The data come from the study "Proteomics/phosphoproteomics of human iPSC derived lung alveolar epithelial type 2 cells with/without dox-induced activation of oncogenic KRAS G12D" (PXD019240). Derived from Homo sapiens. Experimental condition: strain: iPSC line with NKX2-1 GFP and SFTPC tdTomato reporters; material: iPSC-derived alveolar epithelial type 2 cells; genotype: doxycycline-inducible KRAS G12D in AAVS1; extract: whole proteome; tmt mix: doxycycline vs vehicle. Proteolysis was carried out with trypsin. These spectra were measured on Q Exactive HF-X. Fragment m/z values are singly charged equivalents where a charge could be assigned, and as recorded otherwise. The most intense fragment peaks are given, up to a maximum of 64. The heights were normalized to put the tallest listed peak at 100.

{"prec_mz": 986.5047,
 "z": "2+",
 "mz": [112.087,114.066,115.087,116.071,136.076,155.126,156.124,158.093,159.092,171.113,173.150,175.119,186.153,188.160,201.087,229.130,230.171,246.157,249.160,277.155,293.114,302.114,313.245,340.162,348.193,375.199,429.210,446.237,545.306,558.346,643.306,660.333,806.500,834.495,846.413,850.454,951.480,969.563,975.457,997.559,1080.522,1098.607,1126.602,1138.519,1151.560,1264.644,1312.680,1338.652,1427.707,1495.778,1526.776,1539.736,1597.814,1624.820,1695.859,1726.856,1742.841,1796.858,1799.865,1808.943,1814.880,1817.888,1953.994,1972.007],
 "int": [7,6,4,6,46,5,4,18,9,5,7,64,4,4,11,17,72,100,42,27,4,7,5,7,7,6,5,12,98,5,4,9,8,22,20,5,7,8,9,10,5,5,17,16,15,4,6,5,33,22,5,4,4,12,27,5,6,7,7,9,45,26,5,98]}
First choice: YLAEK(tmt)YEWDVAEAR
Probability: 0.99
Monoisotopic mass: 1970.9941 Da; Precursor mass error: +0.4 ppm; Intensity explained: 83%; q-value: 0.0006; Residues whose order the peaks leave open: none
Peak labels:
mz,ion
175.119,y1
246.157,y2
375.199,y3
446.237,y4
545.306,y5
660.333,y6
846.413,y7
975.457,y8
1138.519,y9
1495.778,y10
1624.820,y11
1695.859,y12
1808.943,y13
277.155,b2
348.193,b3
834.495,b5
997.559,b6
1126.602,b7
1312.680,b8
1427.707,b9
1526.776,b10
1597.814,b11
1726.856,b12
158.093,y1-NH3
229.130,y2-NH3
429.210,y4-NH3
643.306,y6-NH3
249.160,a2
806.500,a5
969.563,a6
1098.607,a7
1972.007,precursor
171.113,int. VA
201.087,int. AE
293.114,int. YE
302.114,int. WD
558.346,int. AEK(tmt)
112.087,immonium R-NH3
136.076,immonium Y
159.092,immonium W
230.171,whole tag